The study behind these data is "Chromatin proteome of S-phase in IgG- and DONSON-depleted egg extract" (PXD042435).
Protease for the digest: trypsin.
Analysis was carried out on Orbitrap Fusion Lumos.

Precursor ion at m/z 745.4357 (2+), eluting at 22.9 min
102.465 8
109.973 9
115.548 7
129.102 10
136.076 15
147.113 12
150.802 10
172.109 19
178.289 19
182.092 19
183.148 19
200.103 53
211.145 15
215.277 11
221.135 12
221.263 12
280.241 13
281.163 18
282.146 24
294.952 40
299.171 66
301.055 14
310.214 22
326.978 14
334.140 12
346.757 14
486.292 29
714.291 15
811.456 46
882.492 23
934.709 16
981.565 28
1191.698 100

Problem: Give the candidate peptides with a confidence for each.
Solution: QAVPIVAPVEPEIK
Confidence: firm

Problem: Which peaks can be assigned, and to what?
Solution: 147.11: y1, 486.29: y4, 811.46: y7, 882.49: y8, 981.57: y9, 1191.70: y11, 200.10: b2, 299.17: b3, 129.10: y1-H2O, 182.09: b2-H2O, 281.16: b3-H2O, 282.15: b3-NH3, 172.11: a2, 183.15: int. PI-CO, 211.15: int. PI, 310.21: int. VPI